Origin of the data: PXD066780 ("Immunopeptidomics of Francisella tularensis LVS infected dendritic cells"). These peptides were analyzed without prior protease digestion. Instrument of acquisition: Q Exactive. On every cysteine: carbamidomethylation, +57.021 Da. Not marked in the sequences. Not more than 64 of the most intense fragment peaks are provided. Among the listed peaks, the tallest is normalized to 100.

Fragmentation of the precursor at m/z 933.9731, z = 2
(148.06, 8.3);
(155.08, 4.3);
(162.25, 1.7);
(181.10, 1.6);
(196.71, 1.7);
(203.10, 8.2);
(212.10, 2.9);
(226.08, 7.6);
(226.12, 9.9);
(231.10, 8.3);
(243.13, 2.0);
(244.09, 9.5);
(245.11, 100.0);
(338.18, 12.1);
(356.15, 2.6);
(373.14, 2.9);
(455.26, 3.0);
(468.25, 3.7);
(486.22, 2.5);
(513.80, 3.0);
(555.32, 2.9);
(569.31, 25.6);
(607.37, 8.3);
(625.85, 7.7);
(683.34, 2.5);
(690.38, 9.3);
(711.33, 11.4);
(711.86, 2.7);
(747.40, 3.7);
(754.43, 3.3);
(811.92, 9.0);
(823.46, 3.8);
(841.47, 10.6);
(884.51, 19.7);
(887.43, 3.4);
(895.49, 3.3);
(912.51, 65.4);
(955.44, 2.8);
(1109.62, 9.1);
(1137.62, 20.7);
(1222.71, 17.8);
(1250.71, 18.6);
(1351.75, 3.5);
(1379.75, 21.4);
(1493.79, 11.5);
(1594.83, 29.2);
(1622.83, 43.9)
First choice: SLHLRFSAPQIENEPE
Est. probability: 0.99
Molecular formula: C82H127N23O27
Calculated mass: 1865.9272 Da
Matched intensity: 92%
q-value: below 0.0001
Measured neutral mass: 1865.932 Da
Interpreted peaks: y2 245.11; b8 912.51; b14 1622.83; a14 1594.83; b10++ 569.31; b12 1379.75; b10 1137.62; a8 884.51; b11 1250.71; a11 1222.71; b3 338.18; b13 1493.79; internal PQIENE 711.33; b7 841.47; internal PQ 226.12; internal EN 244.09; b12++ 690.38; a10 1109.62; b14++ 811.92; y1 148.06; b5 607.37; b11++ 625.85; internal EN-H2O 226.08; b7-H2O 823.46; internal PQIE 468.25; b13++ 747.40; a12 1351.75; b8-NH3 895.49; b6 754.43; internal ENE 373.14; y8 955.44; y3-H2O 356.15; internal IENE 486.22; internal IE 243.13